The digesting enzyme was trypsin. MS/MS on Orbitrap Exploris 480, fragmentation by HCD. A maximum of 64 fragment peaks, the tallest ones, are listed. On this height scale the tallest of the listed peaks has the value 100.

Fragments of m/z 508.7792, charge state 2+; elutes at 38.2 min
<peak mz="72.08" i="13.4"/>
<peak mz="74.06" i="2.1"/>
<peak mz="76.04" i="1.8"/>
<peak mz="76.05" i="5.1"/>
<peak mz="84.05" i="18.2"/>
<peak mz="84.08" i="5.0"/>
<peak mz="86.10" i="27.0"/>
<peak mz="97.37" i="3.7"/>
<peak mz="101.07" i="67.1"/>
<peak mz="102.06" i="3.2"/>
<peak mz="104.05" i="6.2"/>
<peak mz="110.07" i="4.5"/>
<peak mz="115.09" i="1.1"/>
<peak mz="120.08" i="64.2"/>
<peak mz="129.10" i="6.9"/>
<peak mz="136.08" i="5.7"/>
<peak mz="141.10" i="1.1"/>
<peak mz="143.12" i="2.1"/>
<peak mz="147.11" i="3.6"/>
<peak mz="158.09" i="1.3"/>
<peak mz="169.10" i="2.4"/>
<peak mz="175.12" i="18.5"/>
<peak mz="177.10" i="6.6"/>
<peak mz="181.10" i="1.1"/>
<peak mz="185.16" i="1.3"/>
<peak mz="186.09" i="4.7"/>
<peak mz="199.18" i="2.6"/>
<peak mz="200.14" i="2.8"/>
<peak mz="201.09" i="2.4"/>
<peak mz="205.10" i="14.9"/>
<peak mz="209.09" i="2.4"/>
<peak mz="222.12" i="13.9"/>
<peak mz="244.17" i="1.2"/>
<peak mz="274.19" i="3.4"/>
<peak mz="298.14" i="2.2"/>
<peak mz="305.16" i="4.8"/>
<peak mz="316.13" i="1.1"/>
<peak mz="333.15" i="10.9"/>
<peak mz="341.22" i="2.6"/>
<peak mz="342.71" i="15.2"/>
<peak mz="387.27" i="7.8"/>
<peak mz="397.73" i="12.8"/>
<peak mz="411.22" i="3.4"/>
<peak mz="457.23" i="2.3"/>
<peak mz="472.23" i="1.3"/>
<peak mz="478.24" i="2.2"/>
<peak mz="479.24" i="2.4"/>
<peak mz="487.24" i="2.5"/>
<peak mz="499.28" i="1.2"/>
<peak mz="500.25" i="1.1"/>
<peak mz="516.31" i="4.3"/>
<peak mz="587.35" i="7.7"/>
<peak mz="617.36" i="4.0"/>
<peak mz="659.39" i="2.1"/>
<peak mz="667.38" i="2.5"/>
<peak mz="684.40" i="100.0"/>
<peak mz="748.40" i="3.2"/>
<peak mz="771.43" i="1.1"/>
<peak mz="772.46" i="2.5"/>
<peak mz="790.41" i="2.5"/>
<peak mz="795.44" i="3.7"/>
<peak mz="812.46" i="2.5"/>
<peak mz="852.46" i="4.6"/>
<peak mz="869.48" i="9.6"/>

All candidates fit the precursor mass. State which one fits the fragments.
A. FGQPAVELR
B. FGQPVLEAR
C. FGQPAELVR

C = FGQPAELVR. Match counts for b and y ions: 9 for A, 8 for B and 11 for C.

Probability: 99%
Ions assigned: 72.08: imm(V); 84.05: imm(E-H2O); 86.10: imm(L/I); 101.07: imm(Q); 102.06: imm(E); 120.08: imm(F); 141.10: int. PA-CO; 158.09: y1-NH3; 169.10: int. PA; 175.12: y1; 177.10: a2; 186.09: int. GQ; 201.09: int. AE; 205.10: b2; 274.19: y2; 298.14: int. PAE; 305.16: a3; 316.13: b3-NH3; 333.15: b3; 342.71: y6^2+; 387.27: y3; 397.73: y7-H2O^2+; 411.22: int. PAEL; 516.31: y4; 587.35: y5; 667.38: y6-NH3; 684.40: y6; 795.44: y7-NH3; 812.46: y7; 852.46: y8-NH3; 869.48: y8